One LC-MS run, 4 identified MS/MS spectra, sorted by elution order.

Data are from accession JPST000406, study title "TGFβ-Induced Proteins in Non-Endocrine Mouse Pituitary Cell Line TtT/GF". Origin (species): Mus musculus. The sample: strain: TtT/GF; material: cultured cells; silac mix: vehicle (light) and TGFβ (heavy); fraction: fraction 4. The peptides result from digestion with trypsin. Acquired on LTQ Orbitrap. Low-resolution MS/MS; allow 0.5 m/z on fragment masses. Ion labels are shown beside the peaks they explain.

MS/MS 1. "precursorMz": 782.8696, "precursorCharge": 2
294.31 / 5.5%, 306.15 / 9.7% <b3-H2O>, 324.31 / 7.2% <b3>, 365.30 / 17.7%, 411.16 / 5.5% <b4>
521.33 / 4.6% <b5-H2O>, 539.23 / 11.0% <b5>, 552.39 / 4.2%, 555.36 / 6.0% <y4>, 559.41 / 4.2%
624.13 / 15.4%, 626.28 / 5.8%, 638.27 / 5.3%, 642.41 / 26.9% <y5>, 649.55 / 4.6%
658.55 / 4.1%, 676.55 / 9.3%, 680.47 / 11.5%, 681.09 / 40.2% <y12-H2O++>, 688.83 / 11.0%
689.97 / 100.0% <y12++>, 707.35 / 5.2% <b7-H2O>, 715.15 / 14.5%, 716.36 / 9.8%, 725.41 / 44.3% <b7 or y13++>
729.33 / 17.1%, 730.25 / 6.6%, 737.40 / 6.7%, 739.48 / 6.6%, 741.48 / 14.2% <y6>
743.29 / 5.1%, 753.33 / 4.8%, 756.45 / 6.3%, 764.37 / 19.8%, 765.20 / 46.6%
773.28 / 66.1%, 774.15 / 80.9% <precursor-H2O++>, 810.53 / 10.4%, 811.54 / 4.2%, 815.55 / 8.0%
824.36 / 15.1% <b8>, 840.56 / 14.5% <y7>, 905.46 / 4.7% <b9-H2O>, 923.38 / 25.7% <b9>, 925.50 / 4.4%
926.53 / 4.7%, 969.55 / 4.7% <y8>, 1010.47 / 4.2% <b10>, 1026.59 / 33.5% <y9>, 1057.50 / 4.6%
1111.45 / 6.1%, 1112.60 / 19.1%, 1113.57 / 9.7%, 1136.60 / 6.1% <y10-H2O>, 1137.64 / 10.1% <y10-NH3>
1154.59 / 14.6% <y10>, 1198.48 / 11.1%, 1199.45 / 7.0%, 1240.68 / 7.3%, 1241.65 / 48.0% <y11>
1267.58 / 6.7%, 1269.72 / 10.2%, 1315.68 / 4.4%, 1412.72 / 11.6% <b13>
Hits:
1. DAHSQGEVVSC[+57.0215]LEK[+6.0201] (prob. 99%)
Share of listed intensity explained: 56%
Backbone bonds with an ion: 10 of 13
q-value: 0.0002
Taxon: Mus musculus

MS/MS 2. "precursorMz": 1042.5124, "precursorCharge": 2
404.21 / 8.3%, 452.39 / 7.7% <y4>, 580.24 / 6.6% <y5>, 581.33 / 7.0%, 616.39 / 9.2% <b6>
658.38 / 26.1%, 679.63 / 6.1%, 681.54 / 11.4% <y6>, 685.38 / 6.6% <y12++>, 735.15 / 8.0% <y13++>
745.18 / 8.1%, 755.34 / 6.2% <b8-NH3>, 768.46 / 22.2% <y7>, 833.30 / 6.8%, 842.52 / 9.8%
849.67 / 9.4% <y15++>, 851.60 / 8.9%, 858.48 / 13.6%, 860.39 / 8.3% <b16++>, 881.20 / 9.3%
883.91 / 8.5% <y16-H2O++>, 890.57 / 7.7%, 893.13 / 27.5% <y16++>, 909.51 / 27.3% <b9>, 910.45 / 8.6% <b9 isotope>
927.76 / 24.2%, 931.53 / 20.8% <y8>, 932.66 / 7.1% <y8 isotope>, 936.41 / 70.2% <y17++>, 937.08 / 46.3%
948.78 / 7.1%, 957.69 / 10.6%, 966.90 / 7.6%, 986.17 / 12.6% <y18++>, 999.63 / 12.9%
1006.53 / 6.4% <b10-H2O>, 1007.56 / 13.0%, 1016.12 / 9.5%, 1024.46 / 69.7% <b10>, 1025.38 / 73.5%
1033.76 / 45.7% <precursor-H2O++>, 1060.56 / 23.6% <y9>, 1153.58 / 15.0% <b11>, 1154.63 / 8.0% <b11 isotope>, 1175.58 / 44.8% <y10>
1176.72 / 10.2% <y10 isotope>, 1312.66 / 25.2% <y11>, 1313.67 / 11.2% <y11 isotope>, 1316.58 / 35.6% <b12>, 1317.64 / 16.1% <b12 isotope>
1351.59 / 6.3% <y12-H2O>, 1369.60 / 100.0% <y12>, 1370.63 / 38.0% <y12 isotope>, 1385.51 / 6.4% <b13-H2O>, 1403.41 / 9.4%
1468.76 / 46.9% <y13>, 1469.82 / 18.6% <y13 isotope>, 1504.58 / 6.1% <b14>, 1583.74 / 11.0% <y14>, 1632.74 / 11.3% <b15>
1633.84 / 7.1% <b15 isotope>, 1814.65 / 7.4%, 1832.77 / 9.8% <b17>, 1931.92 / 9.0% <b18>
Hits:
1. IVSSNDVGHDEYSTQSLVK[+6.0201] (prob. 99%)
Share of listed intensity explained: 72%
Backbone bonds with an ion: 18 of 18
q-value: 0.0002
Taxon: Mus musculus

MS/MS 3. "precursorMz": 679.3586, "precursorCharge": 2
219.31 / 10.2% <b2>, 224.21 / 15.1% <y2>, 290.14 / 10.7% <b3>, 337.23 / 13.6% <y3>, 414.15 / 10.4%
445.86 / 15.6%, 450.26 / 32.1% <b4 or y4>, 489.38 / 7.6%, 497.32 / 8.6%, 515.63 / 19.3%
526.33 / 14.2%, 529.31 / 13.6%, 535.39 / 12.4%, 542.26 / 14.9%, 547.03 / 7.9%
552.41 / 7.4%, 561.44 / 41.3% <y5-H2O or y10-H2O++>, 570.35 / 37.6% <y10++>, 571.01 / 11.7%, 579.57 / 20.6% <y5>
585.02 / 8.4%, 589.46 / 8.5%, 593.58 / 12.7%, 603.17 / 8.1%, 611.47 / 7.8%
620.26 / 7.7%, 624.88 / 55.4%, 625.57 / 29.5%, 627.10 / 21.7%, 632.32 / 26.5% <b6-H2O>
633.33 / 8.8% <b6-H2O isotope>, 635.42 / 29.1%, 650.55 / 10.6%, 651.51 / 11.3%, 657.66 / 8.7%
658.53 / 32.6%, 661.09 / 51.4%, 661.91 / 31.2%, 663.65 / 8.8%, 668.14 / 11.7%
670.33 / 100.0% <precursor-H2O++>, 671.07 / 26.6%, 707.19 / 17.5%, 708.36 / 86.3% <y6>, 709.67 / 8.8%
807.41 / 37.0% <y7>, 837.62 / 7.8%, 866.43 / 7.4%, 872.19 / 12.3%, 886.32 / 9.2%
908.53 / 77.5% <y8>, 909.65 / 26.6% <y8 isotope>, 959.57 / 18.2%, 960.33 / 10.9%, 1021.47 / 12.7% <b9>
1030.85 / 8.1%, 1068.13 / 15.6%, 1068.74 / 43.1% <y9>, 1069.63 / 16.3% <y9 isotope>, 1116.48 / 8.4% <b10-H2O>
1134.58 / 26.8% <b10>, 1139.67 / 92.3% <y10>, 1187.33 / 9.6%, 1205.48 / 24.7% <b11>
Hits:
1. FAAC[+57.0215]TVEEILAK[+6.0201] (prob. 99%)
Share of listed intensity explained: 54%
Backbone bonds with an ion: 9 of 11
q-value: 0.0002
Taxon: Mus musculus

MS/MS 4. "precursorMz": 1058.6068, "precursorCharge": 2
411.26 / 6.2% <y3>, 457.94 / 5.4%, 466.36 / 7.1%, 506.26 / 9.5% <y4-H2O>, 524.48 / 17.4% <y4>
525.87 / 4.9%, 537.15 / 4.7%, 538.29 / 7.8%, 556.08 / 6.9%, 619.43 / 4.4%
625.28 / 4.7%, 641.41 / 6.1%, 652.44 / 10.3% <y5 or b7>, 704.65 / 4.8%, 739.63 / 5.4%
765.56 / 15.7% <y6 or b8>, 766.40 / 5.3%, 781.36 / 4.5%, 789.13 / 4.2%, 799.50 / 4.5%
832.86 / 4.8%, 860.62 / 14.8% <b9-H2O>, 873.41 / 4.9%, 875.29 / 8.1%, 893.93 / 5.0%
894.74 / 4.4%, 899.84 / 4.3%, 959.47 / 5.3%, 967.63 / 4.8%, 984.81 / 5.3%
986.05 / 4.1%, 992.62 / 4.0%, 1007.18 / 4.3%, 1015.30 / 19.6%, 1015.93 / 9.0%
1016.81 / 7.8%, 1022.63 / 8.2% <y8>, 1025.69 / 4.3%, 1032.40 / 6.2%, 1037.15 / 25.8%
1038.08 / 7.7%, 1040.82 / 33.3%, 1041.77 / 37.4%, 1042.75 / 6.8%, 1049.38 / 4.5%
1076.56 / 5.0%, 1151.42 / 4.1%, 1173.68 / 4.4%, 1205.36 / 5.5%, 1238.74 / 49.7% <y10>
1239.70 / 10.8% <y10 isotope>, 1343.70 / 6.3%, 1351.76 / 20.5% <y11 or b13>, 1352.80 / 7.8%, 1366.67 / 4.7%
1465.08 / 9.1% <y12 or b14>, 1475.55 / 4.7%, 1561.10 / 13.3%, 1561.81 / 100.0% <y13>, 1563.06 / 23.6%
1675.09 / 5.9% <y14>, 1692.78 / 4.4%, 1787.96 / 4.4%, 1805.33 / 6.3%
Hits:
1. LLGASLPLLSEEQLQLVMR[+6.0201] (prob. 99%)
Share of listed intensity explained: 41%
Backbone bonds with an ion: 6 of 18
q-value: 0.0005
Taxon: Mus musculus